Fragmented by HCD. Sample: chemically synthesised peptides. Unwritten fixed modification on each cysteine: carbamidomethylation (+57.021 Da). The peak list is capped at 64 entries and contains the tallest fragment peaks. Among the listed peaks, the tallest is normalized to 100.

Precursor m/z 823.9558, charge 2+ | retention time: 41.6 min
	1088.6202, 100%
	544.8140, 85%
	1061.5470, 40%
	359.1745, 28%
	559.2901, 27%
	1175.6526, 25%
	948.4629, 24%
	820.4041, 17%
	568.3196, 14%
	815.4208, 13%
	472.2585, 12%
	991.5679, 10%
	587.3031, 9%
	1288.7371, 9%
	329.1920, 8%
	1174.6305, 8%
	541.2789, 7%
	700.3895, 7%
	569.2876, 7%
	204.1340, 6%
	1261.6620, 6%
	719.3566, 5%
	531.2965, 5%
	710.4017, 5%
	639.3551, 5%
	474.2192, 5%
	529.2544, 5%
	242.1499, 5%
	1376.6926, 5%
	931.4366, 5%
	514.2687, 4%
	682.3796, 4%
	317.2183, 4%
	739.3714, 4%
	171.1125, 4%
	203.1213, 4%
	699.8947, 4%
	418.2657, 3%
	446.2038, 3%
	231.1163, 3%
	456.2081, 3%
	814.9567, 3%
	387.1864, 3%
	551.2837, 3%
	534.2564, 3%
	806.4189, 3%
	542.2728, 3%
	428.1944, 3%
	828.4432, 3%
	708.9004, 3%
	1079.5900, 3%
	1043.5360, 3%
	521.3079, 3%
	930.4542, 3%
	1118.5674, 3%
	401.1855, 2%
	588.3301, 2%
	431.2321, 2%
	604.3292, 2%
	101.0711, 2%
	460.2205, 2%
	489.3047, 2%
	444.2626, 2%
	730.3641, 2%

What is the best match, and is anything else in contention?
MVQLSPPALAAPAAPGR
Confidence: almost certain, 99%

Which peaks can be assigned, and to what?
329.1920 is y3; 568.3196 is y6; 639.3551 is y7; 991.5679 is y11; 1088.6202 is y12; 544.8140 is y12 2+; 1175.6526 is y13; 588.3301 is y13 2+; 1288.7371 is y14; 708.9004 is y15 2+; 231.1163 is b2; 359.1745 is b3; 472.2585 is b4; 559.2901 is b5; 1079.5900 is b11; 699.8947 is y15-H2O 2+; 700.3895 is y15-NH3 2+; 541.2789 is b5-H2O; 806.4189 is b8-H2O; 203.1213 is a2; 444.2626 is a4; 531.2965 is a5; 814.9567 is precursor-H2O 2+; 242.1499 is int QL; 521.3079 is int PPALAA; 101.0711 is imm(Q)